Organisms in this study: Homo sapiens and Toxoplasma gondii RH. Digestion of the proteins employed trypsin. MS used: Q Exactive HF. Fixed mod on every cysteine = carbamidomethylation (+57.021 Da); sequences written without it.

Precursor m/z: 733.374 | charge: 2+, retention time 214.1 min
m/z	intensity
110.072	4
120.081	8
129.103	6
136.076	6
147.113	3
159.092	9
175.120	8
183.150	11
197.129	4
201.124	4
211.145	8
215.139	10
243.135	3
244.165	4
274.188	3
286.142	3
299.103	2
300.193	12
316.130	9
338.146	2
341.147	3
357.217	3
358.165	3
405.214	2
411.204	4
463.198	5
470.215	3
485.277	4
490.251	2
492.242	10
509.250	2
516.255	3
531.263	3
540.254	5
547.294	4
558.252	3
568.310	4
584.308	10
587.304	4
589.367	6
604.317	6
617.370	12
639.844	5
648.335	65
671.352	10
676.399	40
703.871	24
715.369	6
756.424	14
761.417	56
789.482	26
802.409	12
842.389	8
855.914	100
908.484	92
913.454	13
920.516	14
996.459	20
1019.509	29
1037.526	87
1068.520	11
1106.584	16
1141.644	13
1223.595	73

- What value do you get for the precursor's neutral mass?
  1464.733 Da; that is (m/z − 1.00728) times 2.

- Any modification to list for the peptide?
  No, none.

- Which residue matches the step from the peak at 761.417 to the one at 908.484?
  Spacing 147.067 -> phenylalanine (F), residue mass 147.068.

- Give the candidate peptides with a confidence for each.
  EIWEFLGVSTER (prob. 0.99)

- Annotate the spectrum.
  120.081 = Imm-F, 159.092 = Imm-W, 175.120 = y1, 215.139 = a2, 243.135 = b2, 316.130 = internal WE, 357.217 = internal LGVS, 405.214 = y3, 411.204 = b3-H2O, 463.198 = internal WEF, 492.242 = y4, 540.254 = b4-H2O, 558.252 = b4, 648.335 = y6, 761.417 = y7, 908.484 = y8, 1019.509 = y9-H2O, 1037.526 = y9, 1223.595 = y10
Probable second peptide in the scan: MSAMDNASTNAGEMISSLTLR (3+, m/z 734.01): 589.367 = y5, 676.399 = y6, 789.482 = y7, 1106.584 = y10